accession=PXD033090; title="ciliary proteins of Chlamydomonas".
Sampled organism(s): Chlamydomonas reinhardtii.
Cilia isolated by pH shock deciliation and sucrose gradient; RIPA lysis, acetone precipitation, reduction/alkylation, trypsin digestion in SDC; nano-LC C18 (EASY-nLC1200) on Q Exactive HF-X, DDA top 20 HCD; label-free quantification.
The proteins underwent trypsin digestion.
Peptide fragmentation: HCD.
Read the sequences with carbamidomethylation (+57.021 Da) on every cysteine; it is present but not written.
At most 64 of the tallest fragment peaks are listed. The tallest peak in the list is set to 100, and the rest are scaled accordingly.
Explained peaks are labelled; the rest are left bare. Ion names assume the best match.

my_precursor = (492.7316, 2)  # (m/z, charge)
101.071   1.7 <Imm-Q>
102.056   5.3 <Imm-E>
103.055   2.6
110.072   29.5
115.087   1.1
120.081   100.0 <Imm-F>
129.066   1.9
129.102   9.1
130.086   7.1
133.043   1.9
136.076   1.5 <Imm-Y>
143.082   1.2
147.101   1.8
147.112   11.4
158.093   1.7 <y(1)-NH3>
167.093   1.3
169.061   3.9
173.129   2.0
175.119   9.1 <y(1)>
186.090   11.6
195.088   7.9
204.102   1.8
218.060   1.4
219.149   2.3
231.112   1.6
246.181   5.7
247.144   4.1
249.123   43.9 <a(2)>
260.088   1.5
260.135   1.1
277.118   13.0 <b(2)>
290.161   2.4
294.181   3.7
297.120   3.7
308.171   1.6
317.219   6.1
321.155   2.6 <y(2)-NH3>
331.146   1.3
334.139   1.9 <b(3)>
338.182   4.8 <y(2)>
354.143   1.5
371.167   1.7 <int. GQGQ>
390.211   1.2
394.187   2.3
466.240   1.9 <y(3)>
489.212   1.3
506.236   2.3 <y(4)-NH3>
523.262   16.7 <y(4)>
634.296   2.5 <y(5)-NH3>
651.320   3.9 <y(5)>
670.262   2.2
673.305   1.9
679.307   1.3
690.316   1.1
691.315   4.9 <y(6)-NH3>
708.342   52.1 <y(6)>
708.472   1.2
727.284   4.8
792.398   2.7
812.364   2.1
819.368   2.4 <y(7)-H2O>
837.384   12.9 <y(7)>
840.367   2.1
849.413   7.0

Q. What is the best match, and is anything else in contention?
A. FEGQGQYR
Posterior probability: 99%

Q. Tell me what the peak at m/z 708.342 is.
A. m/z 708.342 represents y(6), namely the last 6 residues (GQGQYR), charge 1+.